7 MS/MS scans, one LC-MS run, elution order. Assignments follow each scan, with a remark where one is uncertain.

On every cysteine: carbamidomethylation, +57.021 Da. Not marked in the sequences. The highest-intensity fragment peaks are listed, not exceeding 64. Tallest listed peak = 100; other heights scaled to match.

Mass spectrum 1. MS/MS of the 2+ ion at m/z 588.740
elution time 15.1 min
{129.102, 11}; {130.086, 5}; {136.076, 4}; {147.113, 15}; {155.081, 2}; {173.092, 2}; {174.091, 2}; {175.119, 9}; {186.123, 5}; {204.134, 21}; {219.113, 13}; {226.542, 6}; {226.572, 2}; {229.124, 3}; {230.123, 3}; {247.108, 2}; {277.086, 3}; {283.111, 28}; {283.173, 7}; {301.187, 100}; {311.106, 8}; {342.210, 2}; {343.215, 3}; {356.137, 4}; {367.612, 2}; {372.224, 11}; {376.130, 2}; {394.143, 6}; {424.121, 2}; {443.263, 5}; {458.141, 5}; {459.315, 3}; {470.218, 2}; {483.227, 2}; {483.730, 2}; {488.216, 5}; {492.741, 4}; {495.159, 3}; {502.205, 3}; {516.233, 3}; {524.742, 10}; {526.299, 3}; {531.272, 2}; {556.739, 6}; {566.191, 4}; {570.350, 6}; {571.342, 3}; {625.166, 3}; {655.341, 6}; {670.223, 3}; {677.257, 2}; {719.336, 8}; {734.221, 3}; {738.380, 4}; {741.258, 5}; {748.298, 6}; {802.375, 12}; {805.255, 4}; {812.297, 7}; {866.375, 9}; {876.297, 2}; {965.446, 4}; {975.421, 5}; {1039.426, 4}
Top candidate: M(ox)YM(diox)EMAAPGK (tentative) / M(ox)YMEM(diox)AAPGK (speculative) / MYM(diox)EM(ox)AAPGK (speculative)
Measured neutral mass: 1175.465 Da
Ion assignments under the best match:
mz,ion
129.102,y1-H2O
130.086,y1-NH3
136.076,imm. Y
147.113,y1
155.081,internal PG
186.123,y2-H2O
204.134,y2
247.108,b2-CH4SO
283.111,a2
301.187,y3
311.106,b2
372.224,y4
424.121,internal M(diox)EM
443.263,y5
495.159,internal M(diox)EMA
556.739,parent-CH4SO++
670.223,b5-CH4SO
734.221,b5
741.258,b6-CH4SO
805.255,b6
812.297,b7-CH4SO
866.375,y8
876.297,b7

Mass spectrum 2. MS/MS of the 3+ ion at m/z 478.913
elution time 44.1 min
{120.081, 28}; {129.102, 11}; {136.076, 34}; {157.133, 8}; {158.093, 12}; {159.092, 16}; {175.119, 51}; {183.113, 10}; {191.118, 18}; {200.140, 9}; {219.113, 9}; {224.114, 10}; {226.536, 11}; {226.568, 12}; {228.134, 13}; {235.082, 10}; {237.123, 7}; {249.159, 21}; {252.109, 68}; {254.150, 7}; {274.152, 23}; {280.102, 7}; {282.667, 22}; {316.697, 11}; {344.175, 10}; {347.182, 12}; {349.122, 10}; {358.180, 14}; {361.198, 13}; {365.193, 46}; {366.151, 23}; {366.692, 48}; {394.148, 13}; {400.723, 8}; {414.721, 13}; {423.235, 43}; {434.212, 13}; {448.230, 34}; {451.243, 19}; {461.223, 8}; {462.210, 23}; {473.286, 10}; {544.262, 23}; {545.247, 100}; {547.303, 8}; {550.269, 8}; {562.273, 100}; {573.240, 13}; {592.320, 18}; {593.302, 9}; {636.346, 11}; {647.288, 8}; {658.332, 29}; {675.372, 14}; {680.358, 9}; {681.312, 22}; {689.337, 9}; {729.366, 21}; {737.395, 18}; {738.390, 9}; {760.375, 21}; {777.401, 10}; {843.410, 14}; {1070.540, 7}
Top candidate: INHNINALN(-nh3)SWR (tentative)
Measured neutral mass: 1433.717 Da
Ion assignments:
mz,ion
158.093,y1-NH3
159.092,imm. W
175.119,y1
200.140,a2
228.134,b2
344.175,y2-NH3
347.182,b3-H2O
361.198,y2
365.193,b3
366.151,internal NHN
448.230,y3
461.223,b4-H2O
462.210,b4-NH3
545.247,y4
592.320,b5
658.332,y5
689.337,b6-NH3
729.366,y6
760.375,b7-NH3
777.401,b7
843.410,y7
1070.540,y9

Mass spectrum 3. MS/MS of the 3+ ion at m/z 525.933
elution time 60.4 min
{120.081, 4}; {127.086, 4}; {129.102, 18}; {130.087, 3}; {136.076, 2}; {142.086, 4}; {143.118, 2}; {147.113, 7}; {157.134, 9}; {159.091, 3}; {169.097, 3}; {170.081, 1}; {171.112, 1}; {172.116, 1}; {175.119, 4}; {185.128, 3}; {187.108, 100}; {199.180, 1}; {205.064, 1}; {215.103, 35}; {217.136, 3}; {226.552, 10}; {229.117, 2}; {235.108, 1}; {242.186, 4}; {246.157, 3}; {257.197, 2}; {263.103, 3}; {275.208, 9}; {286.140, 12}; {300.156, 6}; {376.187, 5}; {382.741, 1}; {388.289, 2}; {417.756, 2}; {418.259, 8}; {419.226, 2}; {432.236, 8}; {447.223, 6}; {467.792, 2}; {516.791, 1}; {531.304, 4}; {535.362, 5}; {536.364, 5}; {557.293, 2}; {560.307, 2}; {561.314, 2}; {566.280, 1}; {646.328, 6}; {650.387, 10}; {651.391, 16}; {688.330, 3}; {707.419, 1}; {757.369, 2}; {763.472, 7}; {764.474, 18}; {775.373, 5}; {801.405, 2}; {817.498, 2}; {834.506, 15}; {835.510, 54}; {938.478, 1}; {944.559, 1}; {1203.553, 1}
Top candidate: MLKEEGIEN(deam)VWAR (good)
Bond coverage: 8 of 12; Species: Fervidobacterium pennivorans; Measured neutral mass: 1574.777 Da
Ion assignments:
mz,ion
159.091,imm. W
175.119,y1
217.136,a2
246.157,y2
432.236,y3
531.304,y4
646.328,y5
688.330,b6
757.369,y6-H2O
775.373,y6
801.405,b7
1203.553,y10

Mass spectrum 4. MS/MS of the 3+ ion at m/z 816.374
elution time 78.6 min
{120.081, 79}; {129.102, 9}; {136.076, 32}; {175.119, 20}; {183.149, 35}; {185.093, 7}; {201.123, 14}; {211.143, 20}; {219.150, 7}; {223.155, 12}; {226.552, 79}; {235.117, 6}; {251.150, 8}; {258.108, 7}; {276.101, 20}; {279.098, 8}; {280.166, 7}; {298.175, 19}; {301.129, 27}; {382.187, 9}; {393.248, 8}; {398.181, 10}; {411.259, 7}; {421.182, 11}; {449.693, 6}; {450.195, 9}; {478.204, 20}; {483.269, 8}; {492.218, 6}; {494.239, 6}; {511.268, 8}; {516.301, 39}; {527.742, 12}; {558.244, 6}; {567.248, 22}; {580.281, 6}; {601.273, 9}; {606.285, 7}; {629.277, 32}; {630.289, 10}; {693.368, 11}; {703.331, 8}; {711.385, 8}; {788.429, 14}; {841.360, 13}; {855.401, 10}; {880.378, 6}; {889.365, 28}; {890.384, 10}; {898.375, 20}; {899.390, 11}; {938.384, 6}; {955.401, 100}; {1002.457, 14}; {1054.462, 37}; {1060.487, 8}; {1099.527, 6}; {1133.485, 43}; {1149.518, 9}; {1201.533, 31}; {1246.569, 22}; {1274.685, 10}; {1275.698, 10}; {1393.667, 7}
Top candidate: FPHIDSGTYDIFVGGPDHW(ox)DR (fair)
Measured neutral mass: 2446.100 Da
Ion assignments:
mz,ion
120.081,imm. F
136.076,imm. Y
175.119,y1
223.155,internal HI-CO
235.117,internal PH
251.150,internal HI
279.098,internal YD
382.187,b3
421.182,y6++
449.693,y7++
478.204,y8++
492.218,y3
527.742,y9++
558.244,b10-H2O++
567.248,b10++
601.273,y10++
629.277,y4
841.360,y6
855.401,b8
880.378,y7-H2O
898.375,y7
938.384,y8-NH3
955.401,y8
1054.462,y9
1133.485,b10
1201.533,y10
1246.569,b11

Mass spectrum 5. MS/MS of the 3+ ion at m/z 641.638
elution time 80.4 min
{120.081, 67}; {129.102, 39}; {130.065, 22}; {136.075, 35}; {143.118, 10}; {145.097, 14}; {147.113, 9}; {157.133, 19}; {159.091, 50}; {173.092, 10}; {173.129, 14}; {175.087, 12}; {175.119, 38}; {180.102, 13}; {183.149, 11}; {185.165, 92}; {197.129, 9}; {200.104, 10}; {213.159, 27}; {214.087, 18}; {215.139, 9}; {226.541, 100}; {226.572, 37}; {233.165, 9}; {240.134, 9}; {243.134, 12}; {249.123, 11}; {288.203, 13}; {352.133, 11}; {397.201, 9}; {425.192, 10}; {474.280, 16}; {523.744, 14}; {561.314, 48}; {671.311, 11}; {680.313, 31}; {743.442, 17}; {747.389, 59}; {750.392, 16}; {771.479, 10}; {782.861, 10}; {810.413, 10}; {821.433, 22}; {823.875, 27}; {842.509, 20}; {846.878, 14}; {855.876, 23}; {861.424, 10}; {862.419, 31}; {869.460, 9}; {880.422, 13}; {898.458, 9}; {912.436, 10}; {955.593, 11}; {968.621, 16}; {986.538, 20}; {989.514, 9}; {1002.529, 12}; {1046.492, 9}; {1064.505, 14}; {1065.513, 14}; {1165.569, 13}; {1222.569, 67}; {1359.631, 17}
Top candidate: VLM(ox)GFHGTW(ox)DWSWIR (good)
Bond coverage: 10 of 14; Species: Fervidobacterium pennivorans; Measured neutral mass: 1921.892 Da
Ion assignments:
mz,ion
120.081,imm. F
159.091,imm. W
175.119,y1
185.165,a2
213.159,b2
288.203,y2
352.133,internal M(ox)GF
474.280,y3
523.744,y7-H2O++
561.314,y4
671.311,y10-H2O++
680.313,y10++
747.389,y5
823.875,y13-CH4SO++
846.878,y13-H2O++
855.876,y13++
862.419,y6
1046.492,y7-H2O
1064.505,y7
1065.513,y7 isotope
1222.569,y9
1359.631,y10

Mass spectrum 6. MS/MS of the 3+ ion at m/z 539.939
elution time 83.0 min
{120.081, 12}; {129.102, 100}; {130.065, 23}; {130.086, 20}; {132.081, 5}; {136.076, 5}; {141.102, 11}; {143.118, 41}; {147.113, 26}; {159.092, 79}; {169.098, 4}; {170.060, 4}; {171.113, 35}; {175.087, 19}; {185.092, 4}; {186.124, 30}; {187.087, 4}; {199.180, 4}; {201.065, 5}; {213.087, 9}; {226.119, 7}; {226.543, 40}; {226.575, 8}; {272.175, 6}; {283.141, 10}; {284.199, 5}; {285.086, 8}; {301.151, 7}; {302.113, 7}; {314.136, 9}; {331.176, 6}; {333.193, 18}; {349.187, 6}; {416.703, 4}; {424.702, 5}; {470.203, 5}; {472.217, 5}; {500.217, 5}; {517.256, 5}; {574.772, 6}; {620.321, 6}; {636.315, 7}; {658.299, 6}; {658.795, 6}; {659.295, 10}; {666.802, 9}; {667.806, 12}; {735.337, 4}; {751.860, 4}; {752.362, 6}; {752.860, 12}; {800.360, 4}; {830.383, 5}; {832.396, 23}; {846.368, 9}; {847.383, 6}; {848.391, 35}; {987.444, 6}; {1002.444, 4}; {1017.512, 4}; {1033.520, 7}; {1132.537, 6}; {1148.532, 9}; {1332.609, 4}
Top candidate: IGLWDGKPDTWW(ox)K (tentative) / IGLWDGKPDTW(ox)WK (speculative)
Measured neutral mass: 1616.795 Da
Ion assignments under the best match:
mz,ion
129.102,y1-H2O
130.086,y1-NH3
143.118,a2
147.113,y1
159.092,imm. W
171.113,b2
185.092,internal PD-CO
186.124,internal GK
213.087,internal PD
284.199,b3
301.151,internal DGK
302.113,internal WD
314.136,internal PDT
331.176,y2-H2O
349.187,y2
424.702,y6++
472.217,internal GLWD
500.217,internal PDTW
517.256,y8++
574.772,y9++
636.315,y4
658.795,y10-H2O++
659.295,y10-NH3++
667.806,y10++
752.860,y12++
830.383,y6-H2O
848.391,y6
1033.520,y8
1148.532,y9

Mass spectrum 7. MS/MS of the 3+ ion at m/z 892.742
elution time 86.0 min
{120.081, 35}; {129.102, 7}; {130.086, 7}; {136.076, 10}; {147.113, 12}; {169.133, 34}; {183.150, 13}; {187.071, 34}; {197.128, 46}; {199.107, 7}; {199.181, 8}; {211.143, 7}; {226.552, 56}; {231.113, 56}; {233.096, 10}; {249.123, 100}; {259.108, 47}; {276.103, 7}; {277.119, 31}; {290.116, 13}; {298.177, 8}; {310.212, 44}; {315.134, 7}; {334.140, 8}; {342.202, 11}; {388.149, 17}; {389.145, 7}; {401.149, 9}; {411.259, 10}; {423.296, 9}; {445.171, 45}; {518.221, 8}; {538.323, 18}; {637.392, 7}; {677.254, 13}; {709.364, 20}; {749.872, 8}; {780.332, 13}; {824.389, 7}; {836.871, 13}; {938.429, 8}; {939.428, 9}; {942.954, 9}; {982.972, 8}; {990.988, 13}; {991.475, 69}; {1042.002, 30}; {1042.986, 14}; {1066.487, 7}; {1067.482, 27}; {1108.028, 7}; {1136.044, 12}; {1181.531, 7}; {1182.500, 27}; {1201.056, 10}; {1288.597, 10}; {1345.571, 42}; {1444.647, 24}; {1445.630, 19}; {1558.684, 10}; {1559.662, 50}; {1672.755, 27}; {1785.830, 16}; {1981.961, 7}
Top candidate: EFEGMTPVLIDVYDQ(deam)NDNRYEK (fair) / EFEGMTPVLIDVYDQN(deam)DNRYEK (speculative)
Species: Fervidobacterium pennivorans; Measured neutral mass: 2675.204 Da
Ion assignments under the best match:
mz,ion
120.081,imm. F
129.102,y1-H2O
130.086,y1-NH3
136.076,imm. Y
147.113,y1
169.133,internal PV-CO
187.071,internal EG
197.128,internal PV
199.107,internal TP
233.096,internal MT
249.123,a2
259.108,b2-H2O
277.119,b2
290.116,internal GMT
298.177,internal TPV
310.212,internal PVL
334.140,internal FEG
342.202,internal LID
388.149,b3-H2O
411.259,internal TPVL
423.296,internal PVLI
445.171,b4-H2O
538.323,internal PVLID
637.392,internal PVLIDV
677.254,b6-H2O
709.364,y5
780.332,y12++
824.389,y6
836.871,y13++
938.429,y7
939.428,y7 isotope
942.954,y15++
982.972,y16-NH3++
991.475,y16++
1042.002,y17++
1067.482,y8
1136.044,y19++
1182.500,y9
1201.056,b20++
1345.571,y10
1444.647,y11
1559.662,y12
1672.755,y13
1785.830,y14
1981.961,y16

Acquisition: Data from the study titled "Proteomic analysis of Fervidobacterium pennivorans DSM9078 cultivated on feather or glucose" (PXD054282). Sample species: Fervidobacterium pennivorans DSM 9078. The enzyme used for digestion was trypsin. Measurements were performed with Orbitrap Exploris 480 as the instrument.